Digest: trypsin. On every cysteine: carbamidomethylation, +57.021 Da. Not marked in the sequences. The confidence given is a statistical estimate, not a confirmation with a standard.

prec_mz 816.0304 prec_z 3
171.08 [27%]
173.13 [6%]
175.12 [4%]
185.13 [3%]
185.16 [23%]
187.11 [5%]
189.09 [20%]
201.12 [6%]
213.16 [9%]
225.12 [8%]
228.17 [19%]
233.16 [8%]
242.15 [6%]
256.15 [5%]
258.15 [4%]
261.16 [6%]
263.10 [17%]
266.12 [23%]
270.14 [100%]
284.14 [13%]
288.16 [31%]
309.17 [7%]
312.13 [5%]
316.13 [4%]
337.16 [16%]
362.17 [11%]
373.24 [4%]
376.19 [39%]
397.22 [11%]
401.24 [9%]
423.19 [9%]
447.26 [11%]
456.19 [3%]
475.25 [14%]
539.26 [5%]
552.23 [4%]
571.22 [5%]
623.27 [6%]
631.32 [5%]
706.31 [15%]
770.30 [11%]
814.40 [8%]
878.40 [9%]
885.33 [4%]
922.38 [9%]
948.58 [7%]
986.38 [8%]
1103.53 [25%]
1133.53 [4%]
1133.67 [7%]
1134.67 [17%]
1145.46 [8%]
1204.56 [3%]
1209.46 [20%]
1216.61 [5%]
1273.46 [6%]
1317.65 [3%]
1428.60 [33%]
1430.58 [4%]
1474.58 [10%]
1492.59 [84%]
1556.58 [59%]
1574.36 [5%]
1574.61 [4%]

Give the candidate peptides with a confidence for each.
STVIFDVKPWGDDTDM[+15.9949]AEM[+15.9949]EK - 0.99

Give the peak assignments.
423.19 = y3 | 552.23 = y4 | 623.27 = y5 | 770.30 = y6 | 885.33 = y7 | 986.38 = y8 | 1273.46 = y11 | 1556.58 = y13 | 189.09 = b2 | 288.16 = b3 | 401.24 = b4 | 258.15 = y2-H2O | 706.31 = y6-CH4SO | 922.38 = y8-CH4SO | 1209.46 = y11-CH4SO | 1492.59 = y13-CH4SO | 171.08 = b2-H2O | 270.14 = b3-H2O | 373.24 = a4 | 362.17 = int FDV | 376.19 = int IFD | 456.19 = int PWGD | 475.25 = int VIFD | 571.22 = int PWGDD

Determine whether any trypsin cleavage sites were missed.
None.